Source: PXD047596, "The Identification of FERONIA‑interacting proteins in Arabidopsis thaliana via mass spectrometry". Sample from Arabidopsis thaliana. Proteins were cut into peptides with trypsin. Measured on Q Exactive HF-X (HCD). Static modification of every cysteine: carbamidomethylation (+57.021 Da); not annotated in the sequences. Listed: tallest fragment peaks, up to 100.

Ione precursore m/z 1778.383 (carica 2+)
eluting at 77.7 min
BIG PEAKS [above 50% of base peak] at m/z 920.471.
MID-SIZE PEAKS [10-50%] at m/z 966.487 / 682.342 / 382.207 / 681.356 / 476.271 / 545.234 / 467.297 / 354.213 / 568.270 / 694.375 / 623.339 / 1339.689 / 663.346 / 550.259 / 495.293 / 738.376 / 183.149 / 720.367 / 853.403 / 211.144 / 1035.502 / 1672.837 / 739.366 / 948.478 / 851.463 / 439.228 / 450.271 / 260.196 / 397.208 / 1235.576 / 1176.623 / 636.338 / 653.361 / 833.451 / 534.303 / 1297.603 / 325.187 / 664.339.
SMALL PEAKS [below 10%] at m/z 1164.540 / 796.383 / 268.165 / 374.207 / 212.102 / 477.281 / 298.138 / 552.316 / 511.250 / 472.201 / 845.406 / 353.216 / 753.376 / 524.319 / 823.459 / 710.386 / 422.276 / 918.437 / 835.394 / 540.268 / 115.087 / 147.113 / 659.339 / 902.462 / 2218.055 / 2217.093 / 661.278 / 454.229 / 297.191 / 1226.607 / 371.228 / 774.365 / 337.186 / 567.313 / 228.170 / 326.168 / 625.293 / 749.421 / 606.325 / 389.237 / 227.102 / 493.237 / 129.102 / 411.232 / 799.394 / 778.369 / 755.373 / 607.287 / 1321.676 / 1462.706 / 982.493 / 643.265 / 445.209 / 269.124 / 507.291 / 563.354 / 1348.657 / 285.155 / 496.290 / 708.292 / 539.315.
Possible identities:
* IGGGPLGEGLDPLYPGGAFDPLNLAEDPEAFSELK [99%]
Formula: C162H243N37O53
Monoisotopic mass: 3554.7457 Da
Explained intensity: 67%
Cleavages seen: 23 of 34
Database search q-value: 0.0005
Observed mass: 3554.751 Da
Stretches of unproven order: I1-G4, P12-L13, P15-D20, P21-L22, P28-E29
Fragment annotation: 147.113 = y1; 260.196 = y2; 389.237 = y3; 476.271 = y4; 623.339 = y5; 694.375 = y6; 920.471 = y8; 1035.502 = y9; 1164.540 = y10; 1235.576 = y11; 1348.657 = y12; 1462.706 = y13; 1672.837 = y15; 285.155 = b4; 382.207 = b5; 495.293 = b6; 552.316 = b7; 681.356 = b8; 738.376 = b9; 851.463 = b10; 966.487 = b11; 1176.623 = b13; 1339.689 = b14; 129.102 = y1-H2O; 371.228 = y3-H2O; 902.462 = y8-H2O; 477.281 = b6-H2O; 534.303 = b7-H2O; 663.346 = b8-H2O; 720.367 = b9-H2O; 833.451 = b10-H2O; 948.478 = b11-H2O; 1321.676 = b14-H2O; 354.213 = a5; 467.297 = a6; 524.319 = a7; 653.361 = a8; 710.386 = a9; 183.149 = int. PL-CO; 211.144 = int. PL; 212.102 = int. GGP; 227.102 = int. PE; 268.165 = int. GPL; 269.124 = int. GGGP; 298.138 = int. PEA; 325.187 = int. PLN; 326.168 = int. LDP; 374.207 = int. PLY; 397.208 = int. PLGE; 445.209 = int. PEAF; 454.229 = int. PLGEG; 545.234 = int. PGGAFD; 567.313 = int. PLGEGL; 661.278 = int. PEAFSE